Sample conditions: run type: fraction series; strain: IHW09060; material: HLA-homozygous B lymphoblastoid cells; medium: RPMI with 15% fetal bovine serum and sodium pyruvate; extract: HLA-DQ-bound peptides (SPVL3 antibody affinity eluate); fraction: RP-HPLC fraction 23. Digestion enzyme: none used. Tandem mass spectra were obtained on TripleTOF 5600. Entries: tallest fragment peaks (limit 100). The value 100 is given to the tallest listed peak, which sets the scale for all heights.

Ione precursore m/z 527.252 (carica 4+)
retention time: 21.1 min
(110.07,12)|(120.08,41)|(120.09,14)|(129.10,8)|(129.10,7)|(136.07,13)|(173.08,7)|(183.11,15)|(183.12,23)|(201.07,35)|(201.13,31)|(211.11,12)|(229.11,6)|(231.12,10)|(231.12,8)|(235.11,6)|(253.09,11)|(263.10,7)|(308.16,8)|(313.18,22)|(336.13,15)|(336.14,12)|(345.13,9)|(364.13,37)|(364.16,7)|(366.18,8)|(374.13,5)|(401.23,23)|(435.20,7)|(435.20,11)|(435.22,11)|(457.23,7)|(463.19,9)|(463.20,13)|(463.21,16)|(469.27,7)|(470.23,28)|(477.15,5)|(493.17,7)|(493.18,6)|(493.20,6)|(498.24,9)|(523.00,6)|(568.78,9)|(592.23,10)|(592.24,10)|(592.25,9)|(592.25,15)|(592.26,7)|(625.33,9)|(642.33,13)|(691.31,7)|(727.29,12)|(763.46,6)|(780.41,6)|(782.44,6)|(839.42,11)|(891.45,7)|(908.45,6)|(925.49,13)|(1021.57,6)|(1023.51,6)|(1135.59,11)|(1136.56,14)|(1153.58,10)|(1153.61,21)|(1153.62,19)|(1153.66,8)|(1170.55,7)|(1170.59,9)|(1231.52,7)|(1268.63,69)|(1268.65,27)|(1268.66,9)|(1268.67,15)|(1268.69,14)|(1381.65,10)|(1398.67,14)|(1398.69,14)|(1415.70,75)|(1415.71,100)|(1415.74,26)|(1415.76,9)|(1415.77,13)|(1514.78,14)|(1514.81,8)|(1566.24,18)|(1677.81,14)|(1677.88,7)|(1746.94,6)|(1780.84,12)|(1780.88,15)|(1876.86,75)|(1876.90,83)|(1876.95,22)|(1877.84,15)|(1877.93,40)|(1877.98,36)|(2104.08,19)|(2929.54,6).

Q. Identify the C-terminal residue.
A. N (asparagine).

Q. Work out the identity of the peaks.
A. 1415.70 [y11] | 1268.63 [y10] | 120.08 [imm(F)] | 1877.93 [y15] | 364.13 [internal-PCY] | 201.13 [a2] | 470.23 [y15(4+)] | 1153.61 [y9] | 1514.78 [y12] | 1136.56 [y9-NH3] | 1398.67 [y11-NH3] | 1677.81 [y13] | 463.20 [internal-VPCY] | 211.11 [b2-H2O] | 1780.84 [y14] | 110.07 [imm(H)] | 839.42 [y13(2+)] | 1135.59 [y9-H2O] | 592.25 [b5] | 568.78 [y9-NH3(2+)] | 498.24 [y4] | 366.18 [internal-HDL] | 308.16 [b3-H2O] | 691.31 [b6] | 523.00 [precursor-NH3(4+)] | 782.44 [y6]

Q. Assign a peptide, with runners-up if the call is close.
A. EVPCYVFDEELRKHDLN
Confidence in the match: very strong
Alternatives: none in contention